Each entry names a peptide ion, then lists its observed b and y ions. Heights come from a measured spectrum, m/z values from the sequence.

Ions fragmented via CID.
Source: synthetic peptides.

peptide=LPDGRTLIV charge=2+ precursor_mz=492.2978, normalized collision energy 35
211.144 3 b(2)
231.170 6 y(2)
320.674 2 b(6) 2+
326.171 2 b(3)
377.216 22 b(7) 2+
387.229 2 y(7) 2+
433.758 54 b(8) 2+
435.756 100 y(8) 2+
539.294 2 b(5)
640.341 5 b(6)
658.425 4 y(6)
753.425 21 b(7)
773.452 18 y(7)
866.509 11 b(8)
870.504 6 y(8)

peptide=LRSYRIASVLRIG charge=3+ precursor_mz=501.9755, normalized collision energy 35
173.116 2 y(3) 2+
189.123 4 y(2)
229.658 2 y(4) 2+
270.192 8 b(2)
279.192 2 y(5) 2+
322.708 1 y(6) 2+
338.698 31 b(5) 2+
345.224 4 y(3)
357.224 18 b(3)
358.227 2 y(7) 2+
395.240 5 b(6) 2+
414.769 4 y(8) 2+
430.759 30 b(7) 2+
458.309 45 y(4)
474.275 36 b(8) 2+
492.819 40 y(9) 2+
520.288 7 b(4)
523.809 36 b(9) 2+
557.377 15 y(5)
574.351 14 y(10) 2+
580.351 33 b(10) 2+
617.867 100 y(11) 2+
644.409 51 y(6)
658.401 5 b(11) 2+
695.917 4 y(12) 2+
715.446 23 y(7)
789.473 3 b(6)
828.530 15 y(8)
860.510 2 b(7)

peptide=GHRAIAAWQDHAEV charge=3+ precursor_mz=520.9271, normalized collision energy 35
228.116 2 y(4) 2+
247.129 1 y(2)
268.159 4 b(5) 2+
303.677 9 b(6) 2+
339.196 20 b(7) 2+
349.659 2 y(6) 2+
422.226 3 b(4)
432.235 37 b(8) 2+
442.698 13 y(7) 2+
455.225 6 y(4)
478.217 4 y(8) 2+
496.265 22 b(9) 2+
513.736 13 y(9) 2+
535.310 4 b(5)
553.778 3 b(10) 2+
570.252 15 y(5)
606.347 8 b(6)
622.308 8 b(11) 2+
657.826 14 b(12) 2+
677.384 15 b(7)
683.847 4 y(12) 2+
698.310 25 y(6)
722.347 100 b(13) 2+
863.464 2 b(8)
884.390 9 y(7)
955.427 3 y(8)
1026.464 2 y(9)

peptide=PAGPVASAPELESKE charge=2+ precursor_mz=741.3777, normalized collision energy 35
226.119 6 b(3)
276.155 5 y(2)
323.171 3 b(4)
363.187 26 y(3)
422.240 21 b(5)
492.230 11 y(4)
493.277 42 b(6)
580.309 11 b(7)
605.314 20 y(5)
628.822 17 y(12) 2+
651.346 31 b(8)
657.333 29 y(13) 2+
667.851 2 b(14) 2+
692.851 5 y(14) 2+
831.409 100 y(7)
877.441 15 b(10)
902.447 39 y(8)
989.479 90 y(9)
990.525 51 b(11)
1060.516 65 y(10)
1119.568 46 b(12)
1159.584 6 y(11)
1206.600 21 b(13)
1256.637 19 y(12)
1313.658 27 y(13)
1334.695 2 b(14)
1384.695 4 y(14)

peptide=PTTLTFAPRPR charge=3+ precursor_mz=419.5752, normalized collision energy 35
199.108 6 b(2)
372.219 2 y(6) 2+
479.285 10 y(8) 2+
525.326 1 y(4)
529.809 100 y(9) 2+
580.333 33 y(10) 2+

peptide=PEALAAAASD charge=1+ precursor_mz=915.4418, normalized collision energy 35
298.140 12 b(3)
411.224 8 b(4)
434.188 1 y(5)
482.261 17 b(5)
505.225 4 y(6)
553.298 40 b(6)
618.309 5 y(7)
624.335 85 b(7)
689.346 4 y(8)
695.372 100 b(8)
782.404 55 b(9)

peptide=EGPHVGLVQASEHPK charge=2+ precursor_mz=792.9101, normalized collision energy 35
244.166 7 y(2)
381.224 7 y(3)
421.183 5 b(4)
459.246 3 b(9) 2+
510.267 3 y(4)
520.251 27 b(5)
577.273 3 b(6)
597.299 10 y(5)
651.352 10 y(12) 2+
668.336 12 y(6)
671.331 14 b(13) 2+
690.357 12 b(7)
699.878 22 y(13) 2+
719.857 29 b(14) 2+
728.389 69 y(14) 2+
895.463 19 y(8)
917.484 3 b(9)
988.521 5 b(10)
1008.547 7 y(9)
1065.569 100 y(10)
1075.553 3 b(11)
1164.637 19 y(11)
1204.596 7 b(12)
1301.696 2 y(12)
1341.655 15 b(13)
1438.707 7 b(14)

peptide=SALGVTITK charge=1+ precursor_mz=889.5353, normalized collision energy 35
248.160 2 y(2)
272.160 4 b(3)
329.182 9 b(4)
361.245 23 y(3)
428.250 29 b(5)
462.292 100 y(4)
529.298 36 b(6)
561.361 15 y(5)
618.382 54 y(6)
642.382 22 b(7)
731.466 65 y(7)
743.430 20 b(8)
802.503 3 y(8)

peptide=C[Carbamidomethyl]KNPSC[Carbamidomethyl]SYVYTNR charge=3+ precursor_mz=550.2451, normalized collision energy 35
175.119 3 y(1)
277.140 4 y(4) 2+
289.133 10 b(2)
294.134 4 b(5) 2+
326.674 12 y(5) 2+
374.149 9 b(6) 2+
390.210 25 y(3)
403.176 6 b(3)
408.206 10 y(6) 2+
417.665 13 b(7) 2+
451.722 7 y(7) 2+
499.197 100 b(8) 2+
531.737 10 y(8) 2+
553.273 6 y(4)
575.253 2 y(9) 2+
587.261 6 b(5)
623.780 3 y(10) 2+
630.263 12 b(10) 2+
652.341 94 y(5)
680.801 11 y(11) 2+
737.808 2 b(12) 2+
744.849 2 y(12) 2+
747.291 6 b(6)
815.405 13 y(6)
834.323 8 b(7)
902.437 11 y(7)
997.387 11 b(8)
1062.467 3 y(8)
1096.455 3 b(9)

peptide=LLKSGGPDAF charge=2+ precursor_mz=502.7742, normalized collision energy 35
166.086 10 y(1)
227.175 28 b(2)
237.123 7 y(2)
355.270 5 b(3)
384.716 6 b(8) 2+
389.690 2 y(8) 2+
420.235 23 b(9) 2+
442.302 6 b(4)
446.232 3 y(9) 2+
449.203 5 y(4)
556.345 4 b(6)
563.246 2 y(6)
650.278 20 y(7)
768.425 13 b(8)
778.373 100 y(8)
839.462 22 b(9)
891.457 6 y(9)

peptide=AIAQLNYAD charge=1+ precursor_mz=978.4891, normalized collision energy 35
384.224 6 b(4)
482.188 2 y(4)
497.308 17 b(5)
595.272 15 y(5)
611.351 15 b(6)
723.331 16 y(6)
774.414 100 b(7)
794.368 27 y(7)
845.452 80 b(8)

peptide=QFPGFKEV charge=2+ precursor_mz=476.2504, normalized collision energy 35
247.129 2 y(2)
276.134 23 b(2)
338.687 100 y(6) 2+
373.187 1 b(3)
375.224 39 y(3)
412.221 1 y(7) 2+
417.711 14 b(7) 2+
430.208 2 b(4)
522.292 2 y(4)
577.277 2 b(5)
579.314 5 y(5)
676.366 64 y(6)
705.372 2 b(6)
834.414 6 b(7)

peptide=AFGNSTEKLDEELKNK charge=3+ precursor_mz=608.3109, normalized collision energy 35
219.113 3 b(2)
261.156 1 y(2)
380.714 1 y(6) 2+
502.335 2 y(4)
532.256 1 b(10) 2+
558.817 1 y(9) 2+
596.778 9 b(11) 2+
673.862 5 y(11) 2+
717.378 5 y(12) 2+
717.841 4 b(13) 2+
760.420 2 y(6)
774.399 7 y(13) 2+
802.910 100 y(14) 2+
838.910 1 b(15) 2+
875.447 2 y(7)
876.444 6 y(15) 2+
1063.505 1 b(10)